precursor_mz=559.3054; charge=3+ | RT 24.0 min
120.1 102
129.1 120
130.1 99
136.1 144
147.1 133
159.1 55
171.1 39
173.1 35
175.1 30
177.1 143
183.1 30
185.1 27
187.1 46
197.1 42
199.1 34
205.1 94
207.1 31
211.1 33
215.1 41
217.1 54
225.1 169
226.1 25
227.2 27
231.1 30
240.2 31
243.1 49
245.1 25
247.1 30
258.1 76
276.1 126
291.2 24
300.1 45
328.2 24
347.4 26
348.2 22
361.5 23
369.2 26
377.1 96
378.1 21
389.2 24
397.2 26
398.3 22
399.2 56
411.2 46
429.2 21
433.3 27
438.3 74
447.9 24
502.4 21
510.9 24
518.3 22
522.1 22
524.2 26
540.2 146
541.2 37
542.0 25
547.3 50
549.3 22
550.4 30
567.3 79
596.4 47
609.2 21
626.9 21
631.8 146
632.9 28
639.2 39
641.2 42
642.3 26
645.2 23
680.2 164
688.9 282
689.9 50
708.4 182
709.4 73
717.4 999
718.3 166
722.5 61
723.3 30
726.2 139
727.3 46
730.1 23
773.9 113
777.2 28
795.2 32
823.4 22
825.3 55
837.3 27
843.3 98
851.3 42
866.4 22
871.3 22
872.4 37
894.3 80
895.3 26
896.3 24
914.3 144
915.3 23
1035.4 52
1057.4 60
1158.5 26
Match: [Acetyl]-SLGNARPLVSVYTEK, 0.99
PTMs: acetylation on the N-terminus
Calculated mass: 1674.8941 Da
Precursor error: +0.2 ppm
Intensity explained: 50%
Peak labels: 147.1 [y(1)], 276.1 [y(2)], 377.1 [y(3)], 540.2 [y(4)], 639.2 [y(5)], 726.2 [y(6)], 1035.4 [y(9)], 518.3 [y(9)^2+], 596.4 [y(10)^2+], 631.8 [y(11)^2+], 688.9 [y(12)^2+], 717.4 [y(13)^2+], 773.9 [y(14)^2+], 243.1 [b(2)], 300.1 [b(3)], 129.1 [y(1)-H2O], 258.1 [y(2)-H2O], 225.1 [b(2)-H2O], 397.2 [b(4)-NH3], 215.1 [a(2)], 708.4 [y(13)-H2O^2+ or y(6)-H2O], 136.1 [Imm-Y], 378.1 [y(3) isotope], 541.2 [y(4) isotope], 727.3 [y(6) isotope]

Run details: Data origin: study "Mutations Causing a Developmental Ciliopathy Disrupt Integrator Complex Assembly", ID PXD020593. The study's record names Drosophila melanogaster and Homo sapiens. Recorded for this sample: strain: S2. Proteolysis: trypsin. Instrument = Orbitrap Fusion. Fragment tolerance: 0.5 m/z.